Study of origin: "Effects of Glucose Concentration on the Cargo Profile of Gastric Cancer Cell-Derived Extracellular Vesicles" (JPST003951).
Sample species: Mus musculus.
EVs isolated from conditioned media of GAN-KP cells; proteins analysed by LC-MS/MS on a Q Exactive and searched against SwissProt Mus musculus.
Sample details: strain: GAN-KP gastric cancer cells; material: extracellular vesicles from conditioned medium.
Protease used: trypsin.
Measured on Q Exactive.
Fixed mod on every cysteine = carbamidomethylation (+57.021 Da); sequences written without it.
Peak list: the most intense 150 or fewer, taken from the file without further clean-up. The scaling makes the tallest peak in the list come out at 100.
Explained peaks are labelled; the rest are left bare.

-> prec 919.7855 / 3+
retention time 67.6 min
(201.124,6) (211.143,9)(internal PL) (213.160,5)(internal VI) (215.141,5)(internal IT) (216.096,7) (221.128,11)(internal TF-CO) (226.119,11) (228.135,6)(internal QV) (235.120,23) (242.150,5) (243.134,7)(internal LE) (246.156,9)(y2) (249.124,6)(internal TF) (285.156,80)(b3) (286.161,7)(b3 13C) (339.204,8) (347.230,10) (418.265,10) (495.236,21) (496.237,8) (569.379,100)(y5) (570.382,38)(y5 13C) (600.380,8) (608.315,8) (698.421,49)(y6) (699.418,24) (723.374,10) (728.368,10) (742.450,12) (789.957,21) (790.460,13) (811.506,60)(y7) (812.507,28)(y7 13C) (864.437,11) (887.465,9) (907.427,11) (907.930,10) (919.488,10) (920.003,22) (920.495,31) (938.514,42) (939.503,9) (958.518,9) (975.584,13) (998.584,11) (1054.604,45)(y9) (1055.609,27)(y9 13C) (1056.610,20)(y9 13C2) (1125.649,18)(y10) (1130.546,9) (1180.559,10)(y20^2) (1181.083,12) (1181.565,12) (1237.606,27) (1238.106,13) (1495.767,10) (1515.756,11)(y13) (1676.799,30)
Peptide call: GQVITFLDAHCECTAGWLEPLLAR (prob. 90%)
Precursor error: -2.5 ppm; Share of listed intensity explained: 52%; Bond coverage: 9 of 23; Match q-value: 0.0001; From protein: Polypeptide N-acetylgalactosaminyltransferase 1 (Galnt1, O08912); Organism: Mus musculus; Measured neutral mass: 2756.335 Da; Order taken from the database: G1-V3, T5-C11, E12-T14, G16-W17, P20-L22, A23-R24